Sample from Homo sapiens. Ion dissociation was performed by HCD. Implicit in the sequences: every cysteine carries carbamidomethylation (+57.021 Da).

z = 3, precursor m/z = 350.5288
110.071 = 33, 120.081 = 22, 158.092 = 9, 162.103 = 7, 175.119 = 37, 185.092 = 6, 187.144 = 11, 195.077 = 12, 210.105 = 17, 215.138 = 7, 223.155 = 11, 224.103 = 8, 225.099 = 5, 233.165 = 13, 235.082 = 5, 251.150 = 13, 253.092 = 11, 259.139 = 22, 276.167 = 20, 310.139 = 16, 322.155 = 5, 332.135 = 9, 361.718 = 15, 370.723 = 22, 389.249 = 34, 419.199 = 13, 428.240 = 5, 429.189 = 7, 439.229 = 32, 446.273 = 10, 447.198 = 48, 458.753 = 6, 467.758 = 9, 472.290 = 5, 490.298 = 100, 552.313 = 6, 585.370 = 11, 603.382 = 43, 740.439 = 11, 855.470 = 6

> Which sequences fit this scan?
PPDHLTITR
Confidence: very strong

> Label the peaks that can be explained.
{"y4": 490.30, "b4": 447.20, "y5": 603.38, "y1": 175.12, "y3": 389.25, "Imm-H": 110.07, "y6++": 370.72, "y2-NH3": 259.14, "y2": 276.17, "b3": 310.14, "y6-H2O++": 361.72, "internal-HL": 251.15, "y6": 740.44, "y5-H2O": 585.37, "internal-LT-CO": 187.14, "internal-HL-CO": 223.16, "internal-DH": 253.09, "y1-NH3": 158.09, "y8-H2O++": 467.76, "b4++": 224.10, "internal-LT": 215.14, "b4-H2O": 429.19, "y7": 855.47, "y4-H2O": 472.29, "y7++": 428.24, "internal-DH-CO": 225.10}

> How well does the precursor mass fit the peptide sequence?
Against the calculated m/z of 350.5295, the error is -1.9 ppm.

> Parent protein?
Centrosomal protein of 170 kDa (CEP170, Q5SW79), residues 1394 to 1402; it is shared, with other genes numbering 1.